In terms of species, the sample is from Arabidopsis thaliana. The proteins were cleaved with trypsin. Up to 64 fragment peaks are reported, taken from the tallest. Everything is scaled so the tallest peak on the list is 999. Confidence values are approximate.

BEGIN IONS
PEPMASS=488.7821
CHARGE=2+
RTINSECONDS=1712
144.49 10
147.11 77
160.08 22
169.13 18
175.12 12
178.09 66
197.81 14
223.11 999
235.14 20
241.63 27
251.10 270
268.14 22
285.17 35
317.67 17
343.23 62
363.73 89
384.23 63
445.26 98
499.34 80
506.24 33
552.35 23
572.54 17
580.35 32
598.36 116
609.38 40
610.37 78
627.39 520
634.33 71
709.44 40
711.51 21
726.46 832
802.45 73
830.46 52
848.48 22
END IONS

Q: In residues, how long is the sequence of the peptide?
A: The peptide is 8 residues long.

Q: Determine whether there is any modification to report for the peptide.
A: No modification to report.

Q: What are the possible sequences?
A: SYVQRPVK - high, 99%

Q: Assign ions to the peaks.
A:
y1 147.11
y3 343.23
y4 499.34
y5 627.39
y6 726.46
y6(2+) 363.73
y7(2+) 445.26
b2 251.10
b5 634.33
b5(2+) 317.67
b7 830.46
y5-NH3 610.37
y6-NH3 709.44
a2 223.11
a7 802.45
int QR 285.17
int VQR 384.23

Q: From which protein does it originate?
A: Chaperone DnaJ-domain superfamily protein (At5g22080, Q9C580), residues 237 to 244.